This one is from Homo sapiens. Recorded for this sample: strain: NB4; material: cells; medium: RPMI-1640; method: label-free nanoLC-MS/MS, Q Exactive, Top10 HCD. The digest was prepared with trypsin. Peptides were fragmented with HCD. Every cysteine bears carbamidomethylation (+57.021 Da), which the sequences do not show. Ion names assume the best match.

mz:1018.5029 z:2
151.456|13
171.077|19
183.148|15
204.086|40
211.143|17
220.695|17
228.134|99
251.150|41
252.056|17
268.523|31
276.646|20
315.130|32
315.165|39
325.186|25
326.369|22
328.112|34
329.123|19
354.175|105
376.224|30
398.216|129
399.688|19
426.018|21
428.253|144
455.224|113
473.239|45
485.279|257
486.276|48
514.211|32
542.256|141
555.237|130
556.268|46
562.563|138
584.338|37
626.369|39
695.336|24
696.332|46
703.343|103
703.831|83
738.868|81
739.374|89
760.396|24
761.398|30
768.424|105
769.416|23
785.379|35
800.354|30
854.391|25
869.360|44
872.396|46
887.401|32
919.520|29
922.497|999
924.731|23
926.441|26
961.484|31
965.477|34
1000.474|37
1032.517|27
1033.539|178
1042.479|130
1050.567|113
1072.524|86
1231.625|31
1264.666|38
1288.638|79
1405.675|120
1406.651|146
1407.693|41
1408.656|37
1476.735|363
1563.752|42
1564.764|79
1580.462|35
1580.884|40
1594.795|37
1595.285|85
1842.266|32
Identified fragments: 428.253 (y4), 485.279 (y5 +G), 584.338 (y6 +V), 768.424 (y8 +PS), 922.497 (y10 +PG), 1050.567 (y11 +Q), 1264.666 (y13 +DV), 1476.735 (y15 +PD), 738.868 (y15^2), 1563.752 (y16 +S), 961.484 (y20^2), 228.134 (b2 +(+43.01)-AL), 315.165 (b3 +S), 473.239 (b5 +GT), 1033.539 (y11-NH3), 354.175 (b4-H2O), 455.224 (b5-H2O), 542.256 (b6-H2O), 869.360 (b9-H2O), 325.186 (internal-VQP), 328.112 (internal-PDD), 555.237 (internal-PDDVQ), 739.374 (y15^2 13C), 1564.764 (y16 13C)
ID: (+43.01)-ALSGTSPDDVQPGPSVGPPSK (prob. 99%)
PTMs: carbamylation on the N-terminus
Molecular formula: C86H138N24O33
Species: Homo sapiens
Precursor neutral mass: 2034.991 Da
Residues the ladder does not order: G4-T5, P7-D8, D9-V10, P12-G13, P14-S15, P18-K21